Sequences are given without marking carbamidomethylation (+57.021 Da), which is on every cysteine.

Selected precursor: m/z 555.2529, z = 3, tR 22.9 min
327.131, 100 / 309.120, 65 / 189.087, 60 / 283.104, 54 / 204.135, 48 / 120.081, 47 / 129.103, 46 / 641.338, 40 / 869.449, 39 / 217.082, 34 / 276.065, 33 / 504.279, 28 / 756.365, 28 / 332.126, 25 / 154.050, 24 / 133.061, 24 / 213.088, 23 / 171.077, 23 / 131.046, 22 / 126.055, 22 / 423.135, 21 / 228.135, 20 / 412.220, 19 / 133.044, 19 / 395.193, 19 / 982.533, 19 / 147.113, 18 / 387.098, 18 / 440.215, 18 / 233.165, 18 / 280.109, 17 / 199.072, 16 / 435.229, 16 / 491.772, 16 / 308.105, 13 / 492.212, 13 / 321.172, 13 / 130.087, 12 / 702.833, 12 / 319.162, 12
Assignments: 147.113 y1 +K | 204.135 y2 +G | 319.162 y3 +D | 504.279 y5 +GK | 641.338 y6 +H | 321.172 y6(2+) | 756.365 y7 +D | 869.449 y8 +L | 435.229 y8(2+) | 982.533 y9 +I | 491.772 y9(2+) | 702.833 y12(2+) +DCF | 131.046 b1 +[Carbamyl]-S | 129.103 y1-18 | 130.087 y1-17 | 423.135 internal DCF | 120.081 immonium F | 133.044 immonium C(cam)
ID: [Carbamyl]-SEDCFILDHGKDGK
Confidence: 99%
PTMs: carbamylation on the N-terminus
Molecular formula: C69H106N20O26S
Calculated mass: 1662.7308 Da
Mass error: +3.7 ppm
Backbone bonds with an ion: 10 of 13
Protein: Gelsolin (GSN, P06396)
Order not shown by the fragments: D3-F5, G10-K11

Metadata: The sample comes from Homo sapiens. Protease used: trypsin. The peptide ions were fragmented by HCD.